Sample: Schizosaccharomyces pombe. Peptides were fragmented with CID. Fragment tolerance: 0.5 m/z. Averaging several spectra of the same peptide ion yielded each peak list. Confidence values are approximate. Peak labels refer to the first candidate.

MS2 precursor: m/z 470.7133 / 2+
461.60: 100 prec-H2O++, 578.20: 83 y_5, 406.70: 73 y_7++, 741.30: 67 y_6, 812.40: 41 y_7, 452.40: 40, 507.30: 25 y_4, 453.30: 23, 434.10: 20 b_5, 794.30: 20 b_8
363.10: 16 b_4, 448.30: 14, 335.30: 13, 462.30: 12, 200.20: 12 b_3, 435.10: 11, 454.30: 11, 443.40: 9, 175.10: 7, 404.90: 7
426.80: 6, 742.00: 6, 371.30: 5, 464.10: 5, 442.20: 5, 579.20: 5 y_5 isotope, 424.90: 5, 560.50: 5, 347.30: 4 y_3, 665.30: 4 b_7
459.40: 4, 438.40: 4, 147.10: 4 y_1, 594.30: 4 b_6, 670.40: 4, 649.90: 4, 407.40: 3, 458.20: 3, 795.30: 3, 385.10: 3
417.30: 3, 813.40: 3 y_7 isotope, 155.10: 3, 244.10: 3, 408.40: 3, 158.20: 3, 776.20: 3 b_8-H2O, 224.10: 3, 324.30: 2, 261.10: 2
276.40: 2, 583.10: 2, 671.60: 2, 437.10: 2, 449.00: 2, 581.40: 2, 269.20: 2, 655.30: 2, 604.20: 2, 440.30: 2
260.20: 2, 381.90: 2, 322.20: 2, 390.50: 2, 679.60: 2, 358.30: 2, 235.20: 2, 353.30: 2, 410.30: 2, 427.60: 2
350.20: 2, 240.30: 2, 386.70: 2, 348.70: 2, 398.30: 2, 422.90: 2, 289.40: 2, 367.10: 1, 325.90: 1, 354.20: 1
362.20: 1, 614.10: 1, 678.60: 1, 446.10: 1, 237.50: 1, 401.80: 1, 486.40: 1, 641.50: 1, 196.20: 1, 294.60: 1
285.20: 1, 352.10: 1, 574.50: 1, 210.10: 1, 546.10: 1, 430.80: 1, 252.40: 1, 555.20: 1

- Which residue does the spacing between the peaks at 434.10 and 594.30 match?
  Gap: 160.20 | Match: cysteine (C) with carbamidomethylation | Residue mass: 160.03

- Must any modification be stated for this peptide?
  Yes. To report: carbamidomethylation on C6.

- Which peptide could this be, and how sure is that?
  GAAYAC(cam)AEK
Estimated confidence: 99%

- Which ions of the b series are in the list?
  b3, b4, b5, b6, b7 and b8.

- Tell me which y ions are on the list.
  y1, y3, y4, y5, y6 and y7.

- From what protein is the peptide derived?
  2-hydroxyacyl-CoA lyase (hac1, Q9Y7M1), residues 212 to 220.